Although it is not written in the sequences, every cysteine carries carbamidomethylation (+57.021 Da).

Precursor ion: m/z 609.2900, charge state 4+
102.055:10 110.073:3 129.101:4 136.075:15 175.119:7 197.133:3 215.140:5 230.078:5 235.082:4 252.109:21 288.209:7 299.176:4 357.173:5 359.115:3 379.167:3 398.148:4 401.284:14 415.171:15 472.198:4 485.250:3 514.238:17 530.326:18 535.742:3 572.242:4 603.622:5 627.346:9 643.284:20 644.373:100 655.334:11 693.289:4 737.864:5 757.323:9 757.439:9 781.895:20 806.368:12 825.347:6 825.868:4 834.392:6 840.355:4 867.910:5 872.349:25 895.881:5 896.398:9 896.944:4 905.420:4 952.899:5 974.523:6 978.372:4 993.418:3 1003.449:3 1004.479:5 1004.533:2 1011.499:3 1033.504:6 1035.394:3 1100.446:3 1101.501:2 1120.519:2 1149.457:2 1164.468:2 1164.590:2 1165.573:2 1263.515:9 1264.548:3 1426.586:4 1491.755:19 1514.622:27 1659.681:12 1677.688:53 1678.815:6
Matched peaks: 175.12 is y1, 401.28 is y3, 530.33 is y4, 644.37 is y5, 1164.59 is y9, 1491.76 is y12, 781.90 is y13++, 867.91 is y15++, 252.11 is b2, 415.17 is b3, 514.24 is b4, 643.28 is b5, 757.32 is b7, 379.17 is b7++, 872.35 is b8, 472.20 is b9++, 1514.62 is b14, 1677.69 is b15, 895.88 is b16++, 952.90 is b17++, 627.35 is y5-NH3, 737.86 is y12-NH3++, 235.08 is b2-NH3, 398.15 is b3-NH3, 1659.68 is b15-H2O, 230.08 is int(GGD), 357.17 is int(INE), 102.06 is Imm-E, 110.07 is Imm-H, 136.08 is Imm-Y
Rank 1: NHYVEGGDAGNREDYINELIR [very high, 99%]
Mods: none
Elemental formula: C103H156N32O37
Calculated mass: 2433.1309 Da
Mass error: -0.0 ppm
Backbone bonds with an ion: 15 of 20
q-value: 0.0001
Order taken from the database: N1-H2, G10-R12, E13-D14

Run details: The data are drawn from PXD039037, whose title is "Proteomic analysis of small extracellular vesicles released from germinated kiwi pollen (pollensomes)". Organism of origin: Actinidia chinensis. Recorded for this sample: material: extracellular vesicles from pollen; treatment: germinated pollen; medium: germination medium (10% sucrose, boric acid, calcium nitrate). The protease here was trypsin. Run on TripleTOF 6600.